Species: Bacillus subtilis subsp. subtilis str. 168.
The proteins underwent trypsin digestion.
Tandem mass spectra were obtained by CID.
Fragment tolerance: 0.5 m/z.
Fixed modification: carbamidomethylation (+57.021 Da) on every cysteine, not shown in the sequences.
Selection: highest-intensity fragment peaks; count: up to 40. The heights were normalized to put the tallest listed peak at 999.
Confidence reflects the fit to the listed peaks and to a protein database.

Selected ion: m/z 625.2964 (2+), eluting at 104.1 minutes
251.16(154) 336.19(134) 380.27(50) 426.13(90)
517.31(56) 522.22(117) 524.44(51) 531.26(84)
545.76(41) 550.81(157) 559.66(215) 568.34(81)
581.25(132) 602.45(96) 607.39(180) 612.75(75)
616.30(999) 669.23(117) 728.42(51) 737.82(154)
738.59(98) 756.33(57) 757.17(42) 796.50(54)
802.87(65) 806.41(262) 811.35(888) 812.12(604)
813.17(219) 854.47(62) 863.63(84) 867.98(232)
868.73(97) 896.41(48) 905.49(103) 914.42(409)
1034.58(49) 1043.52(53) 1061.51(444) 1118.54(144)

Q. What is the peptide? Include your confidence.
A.
1. GGTEVHFGEFGI - confident

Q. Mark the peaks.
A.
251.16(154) [n/a] 336.19(134) [y3] 380.27(50) [n/a] 426.13(90) [b5-H2O]
517.31(56) [n/a] 522.22(117) [y5] 524.44(51) [n/a] 531.26(84) [b10^2+]
545.76(41) [n/a] 550.81(157) [n/a] 559.66(215) [n/a] 568.34(81) [y10^2+]
581.25(132) [b6] 602.45(96) [n/a] 607.39(180) [n/a] 612.75(75) [n/a]
616.30(999) [parent-H2O^2+] 669.23(117) [y6] 728.42(51) [b7] 737.82(154) [n/a]
738.59(98) [n/a] 756.33(57) [n/a] 757.17(42) [n/a] 796.50(54) [n/a]
802.87(65) [n/a] 806.41(262) [y7] 811.35(888) [n/a] 812.12(604) [n/a]
813.17(219) [n/a] 854.47(62) [n/a] 863.63(84) [n/a] 867.98(232) [n/a]
868.73(97) [n/a] 896.41(48) [b9-H2O] 905.49(103) [y8] 914.42(409) [b9]
1034.58(49) [y9] 1043.52(53) [b10-H2O] 1061.51(444) [b10] 1118.54(144) [b11]